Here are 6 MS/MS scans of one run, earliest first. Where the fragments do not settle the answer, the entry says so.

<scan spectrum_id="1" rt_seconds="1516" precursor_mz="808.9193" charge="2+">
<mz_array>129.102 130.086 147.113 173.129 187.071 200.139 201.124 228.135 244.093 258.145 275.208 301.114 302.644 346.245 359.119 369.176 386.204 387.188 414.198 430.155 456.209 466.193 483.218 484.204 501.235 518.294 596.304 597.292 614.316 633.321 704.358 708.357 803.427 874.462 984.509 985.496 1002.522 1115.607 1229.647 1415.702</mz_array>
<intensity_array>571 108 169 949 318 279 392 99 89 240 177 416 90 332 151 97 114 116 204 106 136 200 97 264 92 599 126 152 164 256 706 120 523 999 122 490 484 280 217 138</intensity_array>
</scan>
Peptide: SLGENLQAVADGDAKK isolated at M+1
Conf.: 99%
Formula: C67H114N20O26 | Monoisotopic mass: 1614.8213 Da | Intensity explained: 94%
Fragment annotation: 129.10 -> y1-H2O, 130.09 -> y1-NH3, 147.11 -> y1, 173.13 -> a2, 187.07 -> internal-GE, 200.14 -> internal-AK, 201.12 -> b2, 228.14 -> internal-NL, 244.09 -> internal-EN, 258.15 -> b3, 275.21 -> y2, 301.11 -> internal-GEN, 346.25 -> y3, 359.12 -> internal-ADGD, 369.18 -> b4-H2O, 387.19 -> b4, 414.20 -> internal-LGEN, 483.22 -> b5-H2O, 484.20 -> b5-NH3, 501.24 -> b5, 518.29 -> y5, 596.30 -> b6-H2O, 597.29 -> b6-NH3, 614.32 -> b6, 633.32 -> y6, 704.36 -> y7, 708.36 -> y14^2+, 803.43 -> y8, 874.46 -> y9, 984.51 -> y10-H2O, 985.50 -> y10-NH3, 1002.52 -> y10, 1115.61 -> y11, 1229.65 -> y12, 1415.70 -> y14

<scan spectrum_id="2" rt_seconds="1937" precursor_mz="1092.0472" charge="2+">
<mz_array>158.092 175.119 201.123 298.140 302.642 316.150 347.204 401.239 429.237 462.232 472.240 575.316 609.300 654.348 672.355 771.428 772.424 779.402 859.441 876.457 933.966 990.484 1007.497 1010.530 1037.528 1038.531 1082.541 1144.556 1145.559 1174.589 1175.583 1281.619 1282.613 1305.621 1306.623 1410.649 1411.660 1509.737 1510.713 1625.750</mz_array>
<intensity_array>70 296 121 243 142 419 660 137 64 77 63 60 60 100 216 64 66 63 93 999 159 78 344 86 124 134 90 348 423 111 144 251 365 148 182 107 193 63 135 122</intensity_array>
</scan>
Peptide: LSDIKDVEHHMPGFLDATR isolated at M+2
Conf.: 99%
Formula: C95H149N27O30S | Monoisotopic mass: 2180.0684 Da | Intensity explained: 91% | Species: Echinococcus multilocularis
Fragment annotation: 158.09 -> y1-NH3, 175.12 -> y1, 201.12 -> b2, 298.14 -> b3-H2O, 316.15 -> b3, 347.20 -> y3, 401.24 -> a4, 429.24 -> b4, 462.23 -> y4, 472.24 -> internal-DIKD, 575.32 -> y5, 654.35 -> b6-H2O, 672.36 -> b6, 771.43 -> b7, 772.42 -> b7 isotope, 779.40 -> y7, 859.44 -> y8-NH3, 876.46 -> y8, 990.48 -> y9-NH3, 1007.50 -> y9, 1037.53 -> b9, 1038.53 -> b9 isotope, 1082.54 -> precursor-NH3^2+, 1144.56 -> y10, 1145.56 -> y10 isotope, 1174.59 -> b10, 1175.58 -> b10 isotope, 1281.62 -> y11, 1282.61 -> y11 isotope, 1305.62 -> b11, 1306.62 -> b11 isotope, 1410.65 -> y12, 1411.66 -> y12 isotope, 1509.74 -> y13

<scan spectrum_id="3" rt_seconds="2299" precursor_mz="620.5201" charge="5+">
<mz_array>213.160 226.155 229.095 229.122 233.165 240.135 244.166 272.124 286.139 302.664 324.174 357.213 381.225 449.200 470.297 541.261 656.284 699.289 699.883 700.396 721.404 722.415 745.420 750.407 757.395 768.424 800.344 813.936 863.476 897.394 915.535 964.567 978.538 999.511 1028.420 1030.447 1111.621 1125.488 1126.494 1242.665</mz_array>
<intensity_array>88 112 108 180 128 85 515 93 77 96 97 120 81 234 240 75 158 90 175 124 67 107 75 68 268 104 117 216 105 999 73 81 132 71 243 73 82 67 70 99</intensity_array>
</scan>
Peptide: VEKIPGGSIEDSC(cam)VLDGVMFNKDILHPK isolated at M+1
Conf.: 99%
Formula: C136H221N35O43S2 | Monoisotopic mass: 3096.5624 Da | Intensity explained: 48% | Species: Echinococcus multilocularis
Fragment annotation: 213.16 -> internal-VL, 226.16 -> y2-H2O, 229.12 -> b2, 244.17 -> y2, 272.12 -> internal-DGV, 286.14 -> internal-LDG, 357.21 -> b3, 381.23 -> y3, 470.30 -> b4, 541.26 -> internal-PGGSIE, 699.88 -> y12^2+, 722.42 -> y6, 750.41 -> b8-H2O, 757.40 -> y13^2+, 768.42 -> b8, 813.94 -> y14^2+, 863.48 -> y15^2+, 964.57 -> y8, 1111.62 -> y9, 1242.67 -> y10

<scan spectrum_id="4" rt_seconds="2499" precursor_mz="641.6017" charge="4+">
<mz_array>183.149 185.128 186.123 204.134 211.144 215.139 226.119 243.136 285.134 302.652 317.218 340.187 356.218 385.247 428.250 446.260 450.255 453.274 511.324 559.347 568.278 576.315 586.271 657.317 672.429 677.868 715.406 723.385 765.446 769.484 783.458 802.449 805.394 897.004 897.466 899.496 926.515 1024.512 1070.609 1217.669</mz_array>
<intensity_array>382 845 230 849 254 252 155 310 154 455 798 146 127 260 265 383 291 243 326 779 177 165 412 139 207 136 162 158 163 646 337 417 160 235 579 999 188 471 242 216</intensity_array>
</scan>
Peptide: LAVDNKEPIEVHFSVDPLLEIGK isolated at M+1
Conf.: 99%
Formula: C117H188N28O36 | Monoisotopic mass: 2561.3741 Da | Intensity explained: 61% | Species: Echinococcus multilocularis
Fragment annotation: 183.15 -> internal-PI-CO, 185.13 -> b2, 186.12 -> y2-H2O, 204.13 -> y2, 211.14 -> internal-PI, 285.13 -> internal-HF, 317.22 -> y3, 340.19 -> internal-EPI, 356.22 -> internal-LLE, 385.25 -> y7^2+, 428.25 -> y4-H2O, 446.26 -> y4, 453.27 -> internal-PLLE, 559.35 -> y5, 576.32 -> internal-PIEVH, 672.43 -> y6, 677.87 -> y12^2+, 723.39 -> internal-PIEVHF, 769.48 -> y7, 897.00 -> y16^2+, 897.47 -> b16^2+, 1070.61 -> y10, 1217.67 -> y11

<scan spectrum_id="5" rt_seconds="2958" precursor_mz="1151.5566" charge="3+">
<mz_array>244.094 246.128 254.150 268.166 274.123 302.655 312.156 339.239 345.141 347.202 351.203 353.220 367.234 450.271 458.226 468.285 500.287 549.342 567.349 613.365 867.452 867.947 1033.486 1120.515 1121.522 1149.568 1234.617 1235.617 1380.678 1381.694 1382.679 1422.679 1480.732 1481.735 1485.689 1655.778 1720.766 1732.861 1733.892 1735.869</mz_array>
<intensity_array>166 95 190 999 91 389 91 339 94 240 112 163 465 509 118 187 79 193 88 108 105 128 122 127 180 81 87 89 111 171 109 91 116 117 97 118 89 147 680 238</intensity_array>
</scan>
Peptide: LTDQC(cam)TGLQGFLLFHSFGGGTGSGFTSLLM(ox)ER isolated at M+2
Conf.: 55%
Fragment annotation: 312.16 -> b3-H2O, 458.23 -> b4, 613.37 -> y5-CH4SO, 1485.69 -> y15

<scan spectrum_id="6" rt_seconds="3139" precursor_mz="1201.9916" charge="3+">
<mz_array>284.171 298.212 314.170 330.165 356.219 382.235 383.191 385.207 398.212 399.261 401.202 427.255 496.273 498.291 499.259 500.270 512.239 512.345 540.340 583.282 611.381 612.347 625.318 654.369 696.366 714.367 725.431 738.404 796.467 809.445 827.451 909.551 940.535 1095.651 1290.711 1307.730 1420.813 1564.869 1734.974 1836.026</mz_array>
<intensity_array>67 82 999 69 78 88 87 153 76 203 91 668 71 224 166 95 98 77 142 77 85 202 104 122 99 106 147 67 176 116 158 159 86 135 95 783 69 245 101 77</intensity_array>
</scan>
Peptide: IAELIASELVADEATLQTGIGSIPDSVLALLTNHK isolated at M+1
Conf.: 98%
Formula: C159H268N40O54 | Monoisotopic mass: 3601.9455 Da | Intensity explained: 81% | Species: Echinococcus multilocularis
Fragment annotation: 284.17 -> y2, 298.21 -> internal-LIA, 314.17 -> b3, 330.17 -> internal-SEL, 356.22 -> internal-ELI, 398.21 -> y3, 399.26 -> a4, 401.20 -> internal-IASE, 427.26 -> b4, 499.26 -> y4, 512.35 -> a5, 540.34 -> b5, 611.38 -> b6, 612.35 -> y5, 654.37 -> y12^2+, 725.43 -> y6, 796.47 -> y7, 809.45 -> b8-H2O, 827.45 -> b8, 909.55 -> y8, 940.54 -> b9, 1095.65 -> y10, 1290.71 -> y12-NH3, 1307.73 -> y12, 1420.81 -> y13, 1564.87 -> y15, 1734.97 -> y17, 1836.03 -> y18

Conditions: Origin (species): Echinococcus multilocularis. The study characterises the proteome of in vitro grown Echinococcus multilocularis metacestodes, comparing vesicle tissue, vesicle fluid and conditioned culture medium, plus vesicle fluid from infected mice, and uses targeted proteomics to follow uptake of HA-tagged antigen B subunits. Sample details: material: metacestode vesicle tissue; method: nanoLC C18, Q Exactive, data-dependent label-free. enzyme=trypsin. These are HCD spectra.